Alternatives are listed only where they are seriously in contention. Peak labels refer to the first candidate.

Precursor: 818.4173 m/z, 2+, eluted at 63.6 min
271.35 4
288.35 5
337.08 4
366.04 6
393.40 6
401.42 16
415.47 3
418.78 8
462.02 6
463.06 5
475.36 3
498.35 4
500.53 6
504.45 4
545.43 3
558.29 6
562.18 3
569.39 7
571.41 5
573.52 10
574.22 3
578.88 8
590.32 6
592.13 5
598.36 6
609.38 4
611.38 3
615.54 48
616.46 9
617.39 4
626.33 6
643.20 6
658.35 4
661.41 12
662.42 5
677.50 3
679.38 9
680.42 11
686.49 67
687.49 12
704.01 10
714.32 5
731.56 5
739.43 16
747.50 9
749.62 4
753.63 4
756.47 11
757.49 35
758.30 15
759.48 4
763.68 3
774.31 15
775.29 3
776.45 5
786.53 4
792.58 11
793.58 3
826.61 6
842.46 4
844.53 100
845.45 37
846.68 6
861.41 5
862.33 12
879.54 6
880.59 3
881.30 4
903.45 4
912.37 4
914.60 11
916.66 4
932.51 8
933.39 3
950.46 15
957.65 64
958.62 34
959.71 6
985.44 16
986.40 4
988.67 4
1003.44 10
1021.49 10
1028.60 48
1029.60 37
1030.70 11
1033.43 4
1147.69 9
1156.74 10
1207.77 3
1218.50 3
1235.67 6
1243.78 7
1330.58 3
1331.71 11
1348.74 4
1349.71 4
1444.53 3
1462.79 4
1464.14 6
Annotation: y2 +LR 288.35, y3 +L 401.42, y4 +V 500.53, y5 +D 615.54, y6 +A 686.49, y7 +A 757.49, y8 +S 844.53, y9 +L 957.65, y10 +A 1028.60, y11 +Q 1156.74, y11 2+ 578.88, y12 +S 1243.78, y13 2+ +Y 704.01, b7 679.38, b9 +LS 879.54, b10 +A 950.46, b11 +A 1021.49, b13 +DV 1235.67, b14 +L 1348.74, y7-H2O 739.43, y8-H2O 826.61, b6-H2O 590.32, b7-H2O 661.41, b8-H2O 774.31, b9-H2O 861.41, b9-NH3 862.33, b10-H2O 932.51, b11-H2O 1003.44, b13-NH3 1218.50, b14-NH3 1331.71, y5 iso1 616.46, y6 iso1 687.49, y7 iso1 758.30, y8 iso1 845.45, b9 iso1 880.59, y9 iso1 958.62, y10 iso1 1029.60, b14 iso1 1349.71
Putative peptide: DGGYSQALSAADVLLR 99%
Molecular formula: C70H114N20O25
Monoisotopic mass: 1634.8264 Da
Mass error: -3.9 ppm
Cleavages seen: 12 of 15
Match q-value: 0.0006
From protein: Glycosyl transferase, WecB/TagA/CpsF family (PP_3141, Q88I60)
Species: Pseudomonas putida
Precursor neutral mass: 1634.820 Da
Stretches of unproven order: D1-G3, L15-R16

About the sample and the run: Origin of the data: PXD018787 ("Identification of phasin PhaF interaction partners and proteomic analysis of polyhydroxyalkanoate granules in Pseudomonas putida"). Biological source: Pseudomonas putida KT2440. Experimental condition: strain: KT2440; material: PHA granules; medium: M63 nitrogen-limited minimal medium with 15 mM sodium octanoate; time: 24 hours; extract: sucrose gradient granule isolation. The protease here was trypsin. Which instrument and fragmentation? LTQ Orbitrap Velos and CID. Fragments were measured at unit resolution, so match them within 0.5 m/z.